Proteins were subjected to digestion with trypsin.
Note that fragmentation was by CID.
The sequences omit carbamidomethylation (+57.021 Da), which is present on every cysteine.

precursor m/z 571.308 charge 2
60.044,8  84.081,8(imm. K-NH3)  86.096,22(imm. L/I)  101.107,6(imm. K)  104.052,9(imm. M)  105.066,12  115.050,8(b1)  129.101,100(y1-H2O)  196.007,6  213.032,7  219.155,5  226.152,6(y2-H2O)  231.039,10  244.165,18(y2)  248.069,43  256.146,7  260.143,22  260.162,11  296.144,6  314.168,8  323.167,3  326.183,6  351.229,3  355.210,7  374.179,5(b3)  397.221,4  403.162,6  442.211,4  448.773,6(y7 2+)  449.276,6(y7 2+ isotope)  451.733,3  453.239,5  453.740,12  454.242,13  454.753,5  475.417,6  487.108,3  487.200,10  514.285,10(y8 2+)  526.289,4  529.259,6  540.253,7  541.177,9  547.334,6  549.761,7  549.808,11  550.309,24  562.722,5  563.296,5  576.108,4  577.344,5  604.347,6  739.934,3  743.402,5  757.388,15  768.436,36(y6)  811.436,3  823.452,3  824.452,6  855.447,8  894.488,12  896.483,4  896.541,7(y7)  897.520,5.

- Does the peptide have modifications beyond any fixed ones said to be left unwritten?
  Yes, namely carbamylation on the N-terminus.

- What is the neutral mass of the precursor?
  1140.601 Da, from (m/z − 1.00728) × 2.

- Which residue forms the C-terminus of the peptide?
  Residue: lysine (K).

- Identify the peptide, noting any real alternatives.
  (carb)-AMKPWIQPK
Probability: 0.85
Alternatives: something unlisted (0.15)

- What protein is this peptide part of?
  Alpha-S2-casein (CSN1S2, P02663, Bos taurus), residues 204 to 212.